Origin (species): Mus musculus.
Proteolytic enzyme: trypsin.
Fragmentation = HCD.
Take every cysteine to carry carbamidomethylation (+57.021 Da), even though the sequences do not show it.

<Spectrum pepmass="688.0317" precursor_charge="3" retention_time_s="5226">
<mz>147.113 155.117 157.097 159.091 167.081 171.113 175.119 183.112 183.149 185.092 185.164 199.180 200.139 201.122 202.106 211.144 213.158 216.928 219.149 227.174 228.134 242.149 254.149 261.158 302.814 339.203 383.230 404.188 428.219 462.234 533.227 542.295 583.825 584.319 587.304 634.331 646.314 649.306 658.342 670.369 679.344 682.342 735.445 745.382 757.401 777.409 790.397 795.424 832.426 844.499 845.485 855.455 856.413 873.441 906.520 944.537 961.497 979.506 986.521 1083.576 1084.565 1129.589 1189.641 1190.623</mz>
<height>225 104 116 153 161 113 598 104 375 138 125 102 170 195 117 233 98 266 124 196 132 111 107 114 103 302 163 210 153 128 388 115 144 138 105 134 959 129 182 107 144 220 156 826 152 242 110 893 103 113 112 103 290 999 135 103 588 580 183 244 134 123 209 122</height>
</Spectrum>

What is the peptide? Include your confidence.
1. [Delta:H(2)C(2)]-KLDPDSIPSPIQVIENDR (0.85)

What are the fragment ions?
b1 = 155.117, int(PS-CO) = 157.097, int(PS-H2O) = 167.081, y1 = 175.119, b3-H2O++ = 183.112, int(IP-CO) = 183.149, int(PS) = 185.092, int(VI-CO) = 185.164, int(QV-CO) = 200.139, int(SI) = 201.122, int(IP) = 211.144, int(VI) = 213.158, int(QV) = 228.134, int(IQ) = 242.149, int(PIQ) = 339.203, b3 = 383.230, y3 = 404.188, y7-H2O++ = 428.219, y4 = 533.227, y9++ = 542.295, y11++ = 634.331, y5 = 646.314, b6 = 682.342, y6 = 745.382, b7-H2O = 777.409, b7 = 795.424, y7-NH3 = 856.413, y7 = 873.441, b9-H2O = 961.497, b9 = 979.506, y8 = 986.521, y9 = 1083.576, b11 = 1189.641

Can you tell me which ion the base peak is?
mz=873.441; ion=y7; description=the last 7 residues (QVIENDR), charge 1+

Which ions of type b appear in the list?
b1, b3, b6, b7, b9 and b11.